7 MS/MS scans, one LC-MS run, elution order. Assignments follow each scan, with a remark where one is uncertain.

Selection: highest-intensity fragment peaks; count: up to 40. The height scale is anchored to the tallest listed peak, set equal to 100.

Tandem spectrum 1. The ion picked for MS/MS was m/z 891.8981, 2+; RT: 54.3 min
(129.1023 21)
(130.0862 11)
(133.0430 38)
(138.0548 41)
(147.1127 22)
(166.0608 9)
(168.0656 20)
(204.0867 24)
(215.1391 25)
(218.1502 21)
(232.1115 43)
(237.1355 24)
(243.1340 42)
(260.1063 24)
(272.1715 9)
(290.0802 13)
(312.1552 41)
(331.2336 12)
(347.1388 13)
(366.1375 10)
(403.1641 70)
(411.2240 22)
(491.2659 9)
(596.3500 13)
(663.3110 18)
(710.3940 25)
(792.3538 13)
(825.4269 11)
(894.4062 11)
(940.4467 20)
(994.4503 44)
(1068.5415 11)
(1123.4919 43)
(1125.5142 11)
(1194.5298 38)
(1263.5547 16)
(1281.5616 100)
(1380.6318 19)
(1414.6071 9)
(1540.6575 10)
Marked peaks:
147.1127: y1 +K
218.1502: y2 +A
331.2336: y3 +I
491.2659: y4 +C[Carbamidomethyl]
663.3110: y5 +D[Carbamidomethyl]
792.3538: y6 +E
994.4503: y8 +TT
1123.4919: y9 +E
1194.5298: y10 +A
1281.5616: y11 +S
1380.6318: y12 +V
1540.6575: y13 +C[Carbamidomethyl]
243.1340: b2 +IE
403.1641: b3 +C[Carbamidomethyl]
129.1023: y1-H2O
130.0862: y1-NH3
1263.5547: y11-H2O
215.1391: a2
232.1115: C[Carbamidomethyl]V-CO internal
260.1063: C[Carbamidomethyl]V internal
290.0802: EC[Carbamidomethyl] internal
347.1388: C[Carbamidomethyl]VS internal
133.0430: imm. C(cam)
Top hit: IEC[Carbamidomethyl]VSAETTED[Carbamidomethyl]C[Carbamidomethyl]IAK
Assignment confidence: medium

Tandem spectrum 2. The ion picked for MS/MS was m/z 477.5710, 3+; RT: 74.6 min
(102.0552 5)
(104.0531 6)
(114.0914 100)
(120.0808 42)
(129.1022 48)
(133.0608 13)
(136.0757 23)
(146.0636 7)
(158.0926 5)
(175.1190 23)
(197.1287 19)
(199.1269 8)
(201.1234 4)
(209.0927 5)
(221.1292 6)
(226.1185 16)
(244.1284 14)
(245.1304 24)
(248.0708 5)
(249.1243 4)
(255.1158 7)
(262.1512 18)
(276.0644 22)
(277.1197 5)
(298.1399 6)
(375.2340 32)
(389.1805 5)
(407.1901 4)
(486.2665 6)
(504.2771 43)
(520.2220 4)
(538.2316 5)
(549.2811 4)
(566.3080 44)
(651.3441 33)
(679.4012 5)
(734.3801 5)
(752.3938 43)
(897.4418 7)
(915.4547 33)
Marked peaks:
175.1190: y1 +R
262.1512: y2 +S
375.2340: y3 +L
504.2771: y4 +E
651.3441: y5 +F
752.3938: y6 +T
915.4547: y7 +Y
158.0926: y1-NH3
486.2665: y4-H2O
244.1284: y4-NH3++
734.3801: y6-H2O
897.4418: y7-H2O
255.1158: b2-H2O
520.2220: b8-NH3++
114.0914: a1
245.1304: a2
201.1234: LS internal
221.1292: TF-CO internal
249.1243: TF internal
277.1197: FE internal
407.1901: DKY internal
538.2316: MDKY internal
102.0552: imm. E
104.0531: imm. M
120.0808: imm. F
136.0757: imm. Y
Top hit: [Acetyl]-VMDKYTFELSR
Assignment confidence: medium
Other possibilities: VMDK[Acetyl]YTFELSR [very low]

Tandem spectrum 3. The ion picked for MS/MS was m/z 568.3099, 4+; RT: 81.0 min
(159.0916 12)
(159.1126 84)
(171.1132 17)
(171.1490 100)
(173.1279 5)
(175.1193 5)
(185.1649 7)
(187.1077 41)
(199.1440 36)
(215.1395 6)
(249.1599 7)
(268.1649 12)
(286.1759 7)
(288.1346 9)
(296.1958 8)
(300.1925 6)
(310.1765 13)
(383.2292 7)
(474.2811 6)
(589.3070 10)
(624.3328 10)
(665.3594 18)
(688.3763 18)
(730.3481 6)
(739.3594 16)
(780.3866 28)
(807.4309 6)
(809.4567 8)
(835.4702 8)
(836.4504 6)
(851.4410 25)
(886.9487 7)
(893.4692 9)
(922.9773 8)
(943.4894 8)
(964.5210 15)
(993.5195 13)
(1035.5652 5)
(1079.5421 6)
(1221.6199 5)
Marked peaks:
310.1765: y2 +YK
780.3866: y6
893.4692: y7 +L
1079.5421: y8 +W
730.3481: y11++ +HQD
886.9487: y14++ +TVL
943.4894: y15++ +L
199.1440: b2 +VV
286.1759: b3 +S
268.1649: b3-H2O
171.1490: a2
300.1925: SVL internal
159.0916: imm. W
Top hit: VVSVLTVLHQDWLNGK[Acetyl]EYK
Assignment confidence: low

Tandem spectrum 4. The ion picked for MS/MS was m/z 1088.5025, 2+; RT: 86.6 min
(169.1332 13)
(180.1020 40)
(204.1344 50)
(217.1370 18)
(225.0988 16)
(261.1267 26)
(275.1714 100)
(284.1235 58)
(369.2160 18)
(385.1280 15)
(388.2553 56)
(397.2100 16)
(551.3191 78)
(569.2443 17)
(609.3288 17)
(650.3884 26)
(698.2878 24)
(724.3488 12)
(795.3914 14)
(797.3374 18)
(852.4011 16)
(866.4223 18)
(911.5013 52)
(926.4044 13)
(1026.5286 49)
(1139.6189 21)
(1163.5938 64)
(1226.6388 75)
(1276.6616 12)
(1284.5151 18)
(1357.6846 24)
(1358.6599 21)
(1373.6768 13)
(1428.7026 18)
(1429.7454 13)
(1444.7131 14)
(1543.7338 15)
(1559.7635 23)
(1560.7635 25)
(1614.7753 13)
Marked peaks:
204.1344: y2 +GK
275.1714: y3 +A
388.2553: y4 +I
551.3191: y5 +Y
650.3884: y6 +V
911.5013: y9 +GGF
1026.5286: y10 +D
1139.6189: y11 +L
1226.6388: y12 +S
1357.6846: y13 +M
1428.7026: y14 +A
1543.7338: y15 +D
1614.7753: y16 +A
261.1267: b2 +IM[Oxidation]
Top hit: IM[Oxidation]N[Deamidated]GEADAMSLDGGFVYIAGK
Assignment confidence: high
Theoretical neutral mass: 2174.9864 Da | Mass error: +1.9 ppm | Bonds covered: 14 of 20

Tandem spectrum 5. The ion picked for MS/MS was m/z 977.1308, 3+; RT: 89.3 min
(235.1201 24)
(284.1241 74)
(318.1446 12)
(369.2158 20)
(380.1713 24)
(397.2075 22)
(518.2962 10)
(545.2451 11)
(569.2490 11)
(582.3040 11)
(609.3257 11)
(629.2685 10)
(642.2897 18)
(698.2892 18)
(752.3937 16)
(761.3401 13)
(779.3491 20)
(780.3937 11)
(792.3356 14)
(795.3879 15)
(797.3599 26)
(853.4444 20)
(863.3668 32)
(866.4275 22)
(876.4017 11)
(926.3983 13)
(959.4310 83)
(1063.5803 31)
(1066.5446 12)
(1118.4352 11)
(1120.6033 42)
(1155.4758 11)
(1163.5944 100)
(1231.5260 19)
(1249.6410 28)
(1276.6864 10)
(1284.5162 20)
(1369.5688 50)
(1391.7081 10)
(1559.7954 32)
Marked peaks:
518.2962: y5
752.3937: y7 +SF
853.4444: y8 +T
1063.5803: y10 +PL
1120.6033: y11 +G
1249.6410: y12 +E
1118.4352: b10
1231.5260: b11 +I
Top hit: FSDEGTHESQISFTIEGPLTSFGLSNK selected as M+1
Assignment confidence: medium

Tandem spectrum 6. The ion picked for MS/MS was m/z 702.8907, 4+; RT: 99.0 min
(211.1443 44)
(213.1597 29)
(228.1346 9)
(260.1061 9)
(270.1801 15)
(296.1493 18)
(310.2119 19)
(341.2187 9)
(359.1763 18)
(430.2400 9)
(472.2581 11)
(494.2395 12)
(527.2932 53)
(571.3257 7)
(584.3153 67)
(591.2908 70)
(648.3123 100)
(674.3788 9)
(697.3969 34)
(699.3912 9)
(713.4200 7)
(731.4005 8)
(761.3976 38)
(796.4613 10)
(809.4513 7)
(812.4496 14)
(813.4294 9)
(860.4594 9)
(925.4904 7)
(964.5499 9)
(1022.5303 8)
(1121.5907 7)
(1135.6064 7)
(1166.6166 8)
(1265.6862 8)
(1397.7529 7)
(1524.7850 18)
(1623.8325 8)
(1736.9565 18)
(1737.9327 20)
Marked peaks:
494.2395: y4
591.2908: y5 +P
296.1493: y5++
648.3123: y6 +G
761.3976: y7 +L
860.4594: y8 +V
731.4005: y13++
809.4513: y14++ +R
213.1597: b2 +IV
270.1801: b3 +G
341.2187: b4 +A
472.2581: b5 +M
571.3257: b6 +V
699.3912: b7 +Q
1736.9565: b15
430.2400: y4-CH4SO
584.3153: y6-CH4SO
697.3969: y7-CH4SO
527.2932: y10-NH3++
211.1443: LP internal
228.1346: VQ internal
260.1061: GAM internal
310.2119: PLV internal
359.1763: MVQ internal
Top hit: IVGAMVQIITYRDYLPLVLGPTAM[Oxidation]R selected as M+2
Assignment confidence: high
Theoretical neutral mass: 2805.5285 Da | Bonds covered: 14 of 24

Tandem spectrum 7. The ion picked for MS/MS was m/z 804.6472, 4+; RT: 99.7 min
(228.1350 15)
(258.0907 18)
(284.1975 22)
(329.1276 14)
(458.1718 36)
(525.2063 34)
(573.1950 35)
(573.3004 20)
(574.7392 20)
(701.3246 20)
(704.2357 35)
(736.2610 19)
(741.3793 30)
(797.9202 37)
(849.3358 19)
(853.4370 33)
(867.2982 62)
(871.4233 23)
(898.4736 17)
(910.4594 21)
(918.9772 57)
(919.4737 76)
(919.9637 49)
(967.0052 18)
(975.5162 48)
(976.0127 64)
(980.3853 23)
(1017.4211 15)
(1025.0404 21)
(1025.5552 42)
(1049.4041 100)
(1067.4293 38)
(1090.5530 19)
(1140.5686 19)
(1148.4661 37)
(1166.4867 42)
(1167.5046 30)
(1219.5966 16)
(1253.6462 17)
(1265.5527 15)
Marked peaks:
573.3004: y5
919.4737: y15++
976.0127: y16++ +L
1025.5552: y17++ +V
704.2357: b6
867.2982: b7 +Y
980.3853: b8 +L
1067.4293: b9 +S
1166.4867: b10 +V
1265.5527: b11 +V
853.4370: y14-H2O++
910.4594: y15-H2O++
967.0052: y16-H2O++
1049.4041: b9-H2O
1148.4661: b10-H2O
228.1350: LN internal
258.0907: PC[Carbamidomethyl] internal
329.1276: PC[Carbamidomethyl]A internal
458.1718: PC[Carbamidomethyl]AE internal
573.1950: PC[Carbamidomethyl]AED internal
736.2610: PC[Carbamidomethyl]AEDY internal
Top hit: MPC[Carbamidomethyl]AEDYLSVVLNQLC[Carbamidomethyl]VLHEK[Acetyl]TPVSDR
Assignment confidence: very low

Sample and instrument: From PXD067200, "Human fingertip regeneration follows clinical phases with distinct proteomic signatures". Sample origin: Homo sapiens. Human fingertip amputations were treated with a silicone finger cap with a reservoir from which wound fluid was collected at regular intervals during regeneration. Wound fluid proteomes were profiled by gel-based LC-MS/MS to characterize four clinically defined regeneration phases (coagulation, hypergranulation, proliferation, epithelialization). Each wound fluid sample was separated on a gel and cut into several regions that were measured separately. Sample conditions: material: wound fluid; clinical group: fingertip amputation wound; treatment: silicone finger cap. The peptides come from proteins digested with trypsin. Mass spectrometer: Q Exactive HF.